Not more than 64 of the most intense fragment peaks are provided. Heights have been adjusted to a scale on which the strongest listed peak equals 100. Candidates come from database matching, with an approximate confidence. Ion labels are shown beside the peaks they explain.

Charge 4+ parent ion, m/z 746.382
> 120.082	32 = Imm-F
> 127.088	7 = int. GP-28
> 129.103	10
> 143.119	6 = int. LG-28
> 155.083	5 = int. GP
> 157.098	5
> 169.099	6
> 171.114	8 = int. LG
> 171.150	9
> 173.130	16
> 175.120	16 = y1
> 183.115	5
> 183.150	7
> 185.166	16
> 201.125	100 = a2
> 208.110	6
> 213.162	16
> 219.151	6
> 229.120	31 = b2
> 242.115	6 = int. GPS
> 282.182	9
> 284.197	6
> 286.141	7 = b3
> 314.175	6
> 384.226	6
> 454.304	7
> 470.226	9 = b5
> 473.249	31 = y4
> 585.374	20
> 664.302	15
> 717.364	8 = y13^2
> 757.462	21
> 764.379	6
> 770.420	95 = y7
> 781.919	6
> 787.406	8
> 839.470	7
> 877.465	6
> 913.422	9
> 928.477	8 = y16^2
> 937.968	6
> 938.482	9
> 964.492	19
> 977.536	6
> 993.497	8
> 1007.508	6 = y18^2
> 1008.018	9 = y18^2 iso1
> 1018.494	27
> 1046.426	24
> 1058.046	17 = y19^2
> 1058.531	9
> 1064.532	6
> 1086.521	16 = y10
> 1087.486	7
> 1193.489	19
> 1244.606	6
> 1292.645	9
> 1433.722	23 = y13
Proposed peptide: DLGPSGLDLTSAFFKPIHNSDPSLPSNR (highly likely)
Mods: none
Calculated mass: 2981.4883 Da
Matched intensity: 53%
Cleavages seen: 11 of 27
Precursor neutral mass: 2981.499 Da

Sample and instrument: The sample material stems from Arabidopsis thaliana. Conditions of this sample: strain: Col-0; genotype: wild type; material: seedlings (cotyledons); treatment: lincomycin; time: 6 days after sowing; extract: soluble protein fraction. The proteins underwent trypsin digestion. Which instrument? Q Exactive.